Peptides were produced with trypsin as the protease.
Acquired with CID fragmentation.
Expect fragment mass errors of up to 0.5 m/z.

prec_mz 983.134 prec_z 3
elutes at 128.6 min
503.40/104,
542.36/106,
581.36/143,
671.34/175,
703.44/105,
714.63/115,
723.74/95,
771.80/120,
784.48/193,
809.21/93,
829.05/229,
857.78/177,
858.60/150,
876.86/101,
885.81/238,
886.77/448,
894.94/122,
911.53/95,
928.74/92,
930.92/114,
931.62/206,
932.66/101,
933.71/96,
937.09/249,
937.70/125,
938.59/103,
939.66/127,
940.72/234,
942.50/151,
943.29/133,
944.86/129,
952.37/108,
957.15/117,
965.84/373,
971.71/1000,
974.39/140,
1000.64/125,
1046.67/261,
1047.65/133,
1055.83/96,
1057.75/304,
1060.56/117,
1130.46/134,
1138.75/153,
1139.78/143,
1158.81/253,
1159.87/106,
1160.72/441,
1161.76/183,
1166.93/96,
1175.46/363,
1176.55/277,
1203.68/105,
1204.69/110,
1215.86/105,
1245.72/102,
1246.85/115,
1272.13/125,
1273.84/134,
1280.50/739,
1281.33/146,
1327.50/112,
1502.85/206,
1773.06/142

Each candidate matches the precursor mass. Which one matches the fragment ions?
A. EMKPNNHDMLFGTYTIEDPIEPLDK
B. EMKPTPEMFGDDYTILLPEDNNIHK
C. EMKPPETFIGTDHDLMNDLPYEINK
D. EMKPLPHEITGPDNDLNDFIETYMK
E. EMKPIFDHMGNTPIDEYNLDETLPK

It is D, EMKPLPHEITGPDNDLNDFIETYMK.

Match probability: 99%
Fragment annotation:
- 542.36: y4
- 671.34: y5
- 784.48: y6
- 931.62: y7
- 1046.67: y8
- 1160.72: y9
- 1273.84: y10
- 1502.85: y12
- 886.77: y15 2+
- 937.09: y16 2+
- 1175.46: y20 2+
- 1280.50: y22 2+
- 723.74: b13 2+
- 1203.68: b21 2+
- 1158.81: b10-H2O
- 714.63: b13-H2O 2+
- 829.05: b15-H2O 2+
- 1057.75: b9-H2O or y18 2+
- 932.66: y7 iso1
- 1047.65: y8 iso1
- 1159.87: b10-H2O iso1
- 1161.76: y9 iso1